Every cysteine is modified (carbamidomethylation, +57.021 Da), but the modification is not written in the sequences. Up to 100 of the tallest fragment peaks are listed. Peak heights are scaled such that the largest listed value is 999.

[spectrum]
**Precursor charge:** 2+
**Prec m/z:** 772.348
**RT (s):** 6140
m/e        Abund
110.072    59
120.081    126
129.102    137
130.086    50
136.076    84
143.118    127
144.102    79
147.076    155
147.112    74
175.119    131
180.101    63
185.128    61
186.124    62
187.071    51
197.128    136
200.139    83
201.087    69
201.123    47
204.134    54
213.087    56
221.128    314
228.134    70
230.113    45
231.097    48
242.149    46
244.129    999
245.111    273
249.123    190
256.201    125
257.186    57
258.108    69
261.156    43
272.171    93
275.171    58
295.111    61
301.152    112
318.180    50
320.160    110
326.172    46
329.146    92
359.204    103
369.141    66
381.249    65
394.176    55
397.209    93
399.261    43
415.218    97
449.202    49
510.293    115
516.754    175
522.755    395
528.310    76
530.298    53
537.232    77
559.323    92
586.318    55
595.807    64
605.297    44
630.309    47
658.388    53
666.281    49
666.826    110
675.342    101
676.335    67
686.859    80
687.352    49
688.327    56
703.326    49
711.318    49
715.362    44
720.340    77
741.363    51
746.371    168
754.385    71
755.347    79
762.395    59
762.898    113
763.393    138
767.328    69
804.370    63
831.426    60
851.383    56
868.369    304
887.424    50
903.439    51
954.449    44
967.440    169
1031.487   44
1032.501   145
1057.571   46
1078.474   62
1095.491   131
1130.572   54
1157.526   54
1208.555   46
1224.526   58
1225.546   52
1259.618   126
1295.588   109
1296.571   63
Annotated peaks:
ion	m/z
imm. F	120.08
y(1)-H2O	129.10
y(1)-NH3	130.09
y(1)	147.11
a(2)	221.13
y(2)-NH3	244.13
b(2)	249.12
y(2)	261.16
b(3)	320.16
AEQ internal	329.15
b(4)	449.20
y(4)	537.23
y(5)	666.28
b(6)	676.34
y(6)-CH4SO	703.33
y(6)	767.33
y(7)-CH4SO	804.37
y(7)	868.37
y(8)-CH4SO	903.44
y(8)	967.44
y(9)-NH3	1078.47
y(9)	1095.49
y(10)	1224.53
y(11)	1295.59
Candidates, best first:
  TFAEQVTTEEM(ox)NK | 0.99
Modified residues: oxidation on M11
Theoretical neutral mass: 1542.6872 Da
Share of listed intensity explained: 36%
Cleavages seen: 10 of 12
Precursor neutral mass: 1542.681 Da
Order taken from the database: T1-F2, E10-M11

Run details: The study examines how naturally resistant marine Synechococcus cyanobacteria resist infection by specialist and generalist cyanophages, and whether resistance acts outside the cell (blocking entry) or inside it (arrest during infection). Proteomics was run on cyanobacterial cultures infected with cyanophages, plus an uninfected culture. Digestion protease: trypsin. Spectra from Q Exactive, fragmentation method HCD.